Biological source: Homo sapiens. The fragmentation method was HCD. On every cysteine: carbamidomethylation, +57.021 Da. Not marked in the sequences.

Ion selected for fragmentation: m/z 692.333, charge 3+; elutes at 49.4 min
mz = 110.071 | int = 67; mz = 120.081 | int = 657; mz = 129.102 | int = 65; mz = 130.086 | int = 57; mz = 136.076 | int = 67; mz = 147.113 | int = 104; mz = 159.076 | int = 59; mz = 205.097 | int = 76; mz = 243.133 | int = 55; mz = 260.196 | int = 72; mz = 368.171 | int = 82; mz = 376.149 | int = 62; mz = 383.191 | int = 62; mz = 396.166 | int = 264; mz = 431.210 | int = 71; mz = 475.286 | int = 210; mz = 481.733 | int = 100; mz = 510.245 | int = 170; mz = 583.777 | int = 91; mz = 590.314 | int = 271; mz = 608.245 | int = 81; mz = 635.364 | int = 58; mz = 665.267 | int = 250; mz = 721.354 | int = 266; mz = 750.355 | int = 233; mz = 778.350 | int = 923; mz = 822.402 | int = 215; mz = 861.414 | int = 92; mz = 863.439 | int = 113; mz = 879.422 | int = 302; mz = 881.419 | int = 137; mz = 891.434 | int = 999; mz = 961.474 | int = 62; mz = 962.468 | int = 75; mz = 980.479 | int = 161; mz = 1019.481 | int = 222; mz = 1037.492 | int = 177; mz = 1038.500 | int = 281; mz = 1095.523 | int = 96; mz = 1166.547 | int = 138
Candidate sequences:
  (-17.03)-QFHPDGLIFGTGTMDSQIK (near certain)
Elemental formula: C93H139N23O29S
Matched intensity: 94%
Source protein: Pre-mRNA-processing factor 19 (PRPF19, Q9UMS4)
Protein positions: 357-375
Species: Homo sapiens
Ion assignments: {"imm(H)": 110.071, "imm(F)": 120.081, "y1-H2O+": 129.102, "y1-NH3+": 130.086, "y1+": 147.113, "internal GT": 159.076, "internal FG": 205.097, "y2+": 260.196, "a3+": 368.171, "internal PDGL": 383.191, "b3+": 396.166, "y8-H2O++": 431.210, "y4+": 475.286, "y9-H2O++": 481.733, "y10-H2O++": 510.245, "y11-H2O++": 583.777, "y5+": 590.314, "b5+": 608.245, "b6+": 665.267, "y6+": 721.354, "a7+": 750.355, "b7+": 778.350, "y7+": 822.402, "y8-H2O+": 861.414, "a8+": 863.439, "y8+": 879.422, "b8+": 891.434, "y9-H2O+": 962.468, "y9+": 980.479, "y10-H2O+": 1019.481, "y10+": 1037.492, "b9+": 1038.500, "b10+": 1095.523, "y11-H2O+": 1166.547}